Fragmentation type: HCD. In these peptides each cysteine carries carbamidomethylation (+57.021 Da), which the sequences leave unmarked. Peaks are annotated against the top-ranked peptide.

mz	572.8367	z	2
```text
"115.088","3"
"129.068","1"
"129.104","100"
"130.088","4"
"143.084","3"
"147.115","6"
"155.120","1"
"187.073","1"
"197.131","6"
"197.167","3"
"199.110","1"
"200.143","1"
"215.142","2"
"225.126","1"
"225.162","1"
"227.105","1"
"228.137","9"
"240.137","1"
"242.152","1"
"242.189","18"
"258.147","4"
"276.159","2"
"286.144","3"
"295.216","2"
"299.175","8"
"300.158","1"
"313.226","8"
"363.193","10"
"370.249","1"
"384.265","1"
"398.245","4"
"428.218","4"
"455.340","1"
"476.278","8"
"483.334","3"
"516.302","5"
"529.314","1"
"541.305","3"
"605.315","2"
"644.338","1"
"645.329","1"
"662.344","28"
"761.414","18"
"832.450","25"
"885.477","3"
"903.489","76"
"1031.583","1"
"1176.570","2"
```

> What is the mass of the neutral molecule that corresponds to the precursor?
1143.659 Da [(m/z − 1.00728) × 2].

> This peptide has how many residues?
It contains 11 residues.

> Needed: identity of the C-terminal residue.
Lysine (K)

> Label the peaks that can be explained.
y1-H2O = 129.104, y9 = 903.489, y6 = 662.344, y8 = 832.450, y7 = 761.414, b2 = 242.189, y3 = 363.193, internal AVG = 228.137, internal AAVG = 299.175, y4 = 476.278, b3 = 313.226, y1 = 147.115, y10^2+ = 516.302, y2-H2O = 258.147, y1-NH3 = 130.088, internal VGE = 286.144, internal AA-CO = 115.088, internal AA = 143.084, y9-H2O = 885.477, b5 = 483.334, y2 = 276.159, b3-H2O = 295.216, y5 = 605.315, internal GE = 187.073, internal KAAV = 370.249, y6-H2O = 644.338, b2-NH3 = 225.162, a5 = 455.340, internal GEL = 300.158, internal AAV = 242.152, b4 = 384.265, y10 = 1031.583, internal KA = 200.143

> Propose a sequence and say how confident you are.
LKAAVGELSEK
Reliability: 99%

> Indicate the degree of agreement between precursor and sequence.
The theoretical value, m/z 572.8322, yields a relative error of +7.8 ppm.

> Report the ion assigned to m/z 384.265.
The signal at m/z 384.265 corresponds to b4, namely the first 4 residues (LKAA), charge 1+.

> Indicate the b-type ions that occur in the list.
b2, b3, b4 and b5.

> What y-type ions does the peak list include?
y1, y2, y3, y4, y5, y6, y7, y8, y9 and y10.